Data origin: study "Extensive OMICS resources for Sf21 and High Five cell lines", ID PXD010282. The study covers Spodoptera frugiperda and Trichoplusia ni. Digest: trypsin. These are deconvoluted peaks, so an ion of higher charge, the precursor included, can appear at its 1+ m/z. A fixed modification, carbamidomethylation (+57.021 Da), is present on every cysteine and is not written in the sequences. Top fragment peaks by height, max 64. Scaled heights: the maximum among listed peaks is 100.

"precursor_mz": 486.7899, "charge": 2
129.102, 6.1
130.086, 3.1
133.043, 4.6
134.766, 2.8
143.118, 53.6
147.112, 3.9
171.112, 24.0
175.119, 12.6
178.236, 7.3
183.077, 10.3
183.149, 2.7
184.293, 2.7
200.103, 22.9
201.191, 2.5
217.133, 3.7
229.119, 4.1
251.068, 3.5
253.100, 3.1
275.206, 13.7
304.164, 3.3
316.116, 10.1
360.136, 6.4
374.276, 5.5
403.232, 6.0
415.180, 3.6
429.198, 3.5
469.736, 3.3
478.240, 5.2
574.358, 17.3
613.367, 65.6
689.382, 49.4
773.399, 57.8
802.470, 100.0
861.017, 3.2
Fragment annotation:
y1 +K 147.112
y2 +K 275.206
y3 +V 374.276
y5 +AE 574.358
y6 +D 689.382
y7 +I 802.470
b2 +AV 171.112
y1-H2O 129.102
y1-NH3 130.086
a2 143.118
int(ID) 229.119
int(DAE) 316.116
int(DAEV) 415.180
int(IDAE) 429.198
Possible identities:
1. AVIDAEVKK | 99%
Modifications: none
Intensity explained: 56%
Cleavages seen: 6 of 8
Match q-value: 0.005
Species: Trichoplusia ni
Observed mass: 971.565 Da
Stretches of unproven order: A1-V2, A5-E6